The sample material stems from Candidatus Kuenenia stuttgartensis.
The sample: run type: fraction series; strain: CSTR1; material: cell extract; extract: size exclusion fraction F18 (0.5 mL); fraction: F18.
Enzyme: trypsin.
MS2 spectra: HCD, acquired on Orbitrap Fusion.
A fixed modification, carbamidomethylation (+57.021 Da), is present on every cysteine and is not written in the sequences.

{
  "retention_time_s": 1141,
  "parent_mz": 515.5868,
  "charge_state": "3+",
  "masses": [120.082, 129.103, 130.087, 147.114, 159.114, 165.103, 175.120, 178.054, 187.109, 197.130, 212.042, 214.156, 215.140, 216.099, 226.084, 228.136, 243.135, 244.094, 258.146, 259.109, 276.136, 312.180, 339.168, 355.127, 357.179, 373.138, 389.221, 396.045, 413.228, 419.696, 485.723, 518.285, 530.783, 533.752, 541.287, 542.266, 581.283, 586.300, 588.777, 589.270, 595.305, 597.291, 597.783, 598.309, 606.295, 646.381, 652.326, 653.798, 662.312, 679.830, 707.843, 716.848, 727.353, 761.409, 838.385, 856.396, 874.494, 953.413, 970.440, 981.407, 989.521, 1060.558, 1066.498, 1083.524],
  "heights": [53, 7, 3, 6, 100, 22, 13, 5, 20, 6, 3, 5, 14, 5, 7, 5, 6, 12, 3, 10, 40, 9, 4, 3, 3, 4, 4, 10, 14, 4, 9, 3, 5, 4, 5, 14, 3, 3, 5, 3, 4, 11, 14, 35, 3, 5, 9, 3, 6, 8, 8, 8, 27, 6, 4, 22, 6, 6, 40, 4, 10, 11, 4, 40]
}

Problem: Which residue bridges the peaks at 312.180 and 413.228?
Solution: Peak-to-peak difference 101.048; matches threonine (T), residue mass 101.048.

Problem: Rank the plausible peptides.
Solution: SVFQLNEEGQTHR
Reliability: 99%

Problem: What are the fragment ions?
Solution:
ion	m/z
a2	159.114
immonium F	120.082
y9	1083.524
y8	970.440
internal-FQ	276.136
y5	598.309
y6	727.353
y7	856.396
b2	187.109
y9 2+	542.266
y10-NH3 2+	597.783
y3	413.228
y1	175.120
internal-NE	244.094
y10-H2O 2+	597.291
y2	312.180
y8 2+	485.723
y11 2+	679.830
internal-NE-H2O	226.084
y8-NH3	953.413
internal-NE-CO	216.099
y4	541.287
internal-LN	228.136
y7-H2O	838.385
y9-NH3	1066.498
y9-NH3 2+	533.752
internal-FQL	389.221
internal-LNE-H2O	339.168
internal-NEE	373.138
y7-H2O 2+	419.696
internal-NEE-H2O	355.127
internal-LNE	357.179
y5-NH3	581.283
y10 2+	606.295